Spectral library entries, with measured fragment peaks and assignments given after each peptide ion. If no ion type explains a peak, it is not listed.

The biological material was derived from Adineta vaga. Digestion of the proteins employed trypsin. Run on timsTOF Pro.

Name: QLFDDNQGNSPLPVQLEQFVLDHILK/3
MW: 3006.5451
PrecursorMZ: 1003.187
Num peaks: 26
325.187 38 int PVQ
372.190 21 b3-17
389.218 18 b3
504.248 24 b4
510.339 23 y4
619.272 17 b5
625.367 29 y5
677.888 22 y11(2+)
733.318 38 b6
741.919 35 y12(2+)
837.520 25 y7
839.984 98 y14(2+)
861.372 35 b7
922.804 24 y24(3+)
945.042 53 y16(2+)
945.549 79 y16(2+) 13C
984.586 30 y8
988.564 48 y17(2+)
997.186 100 precursor-18(3+)
1045.593 17 y18(2+)
1074.095 23 y19(2+)
1074.598 49 y19(2+) 13C
1102.447 22 b10-17
1103.455 25 b10-17 13C
1195.149 16 y21(2+)
1310.176 18 y23(2+)
Posterior probability: 99%

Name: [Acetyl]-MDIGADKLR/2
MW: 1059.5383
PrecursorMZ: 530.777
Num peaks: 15
289.087 3 b2
301.690 3 y5(2+)
372.187 4 int GADK
374.177 5 a3
386.737 7 y7(2+)
402.165 3 b3
416.299 12 y3
585.341 1 y5-17
602.366 14 y5
641.372 2 y6-18
642.357 3 y6-17
659.386 100 y6
772.467 29 y7
869.486 6 y8-18
887.499 36 y8
Posterior probability: 98%

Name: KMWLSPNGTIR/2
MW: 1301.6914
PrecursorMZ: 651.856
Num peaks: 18
260.141 5 b2
387.203 8 int WLS
428.214 7 b3-18
431.212 7 int MWL
446.225 17 b3
513.779 8 y9-17(2+)
559.305 17 b4
560.319 11 y5
640.346 5 y6-17
642.850 10 precursor-18(2+)
643.347 18 precursor-17(2+)
646.338 14 b5
657.368 66 y6
744.399 100 y7
857.483 61 y8
1026.548 5 y9-17
1043.567 62 y9
1174.607 24 y10
Posterior probability: 99%